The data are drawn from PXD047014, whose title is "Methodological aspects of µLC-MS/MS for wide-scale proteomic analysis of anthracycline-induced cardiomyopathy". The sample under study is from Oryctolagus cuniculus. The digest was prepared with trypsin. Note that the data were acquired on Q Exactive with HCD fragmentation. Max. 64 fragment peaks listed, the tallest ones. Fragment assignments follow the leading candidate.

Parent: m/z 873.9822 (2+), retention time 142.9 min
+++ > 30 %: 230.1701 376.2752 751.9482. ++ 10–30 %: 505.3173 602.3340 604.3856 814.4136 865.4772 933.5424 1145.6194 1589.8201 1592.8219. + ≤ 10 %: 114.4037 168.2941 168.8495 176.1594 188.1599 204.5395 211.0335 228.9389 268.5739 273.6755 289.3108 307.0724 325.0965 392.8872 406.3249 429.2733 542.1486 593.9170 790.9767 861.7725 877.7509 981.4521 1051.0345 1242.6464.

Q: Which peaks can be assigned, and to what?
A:
230.1701: whole tag
376.2752: y1
505.3173: y2
602.3340: b3
604.3856: y3
751.9482: y9 2+
814.4136: b5
933.5424: y6
1145.6194: y8
1242.6464: b9

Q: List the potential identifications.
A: (ac)-SDK(tmt)PDLSEVEK(tmt)
Certainty: 99%

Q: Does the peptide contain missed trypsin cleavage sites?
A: Missed cleavages: none.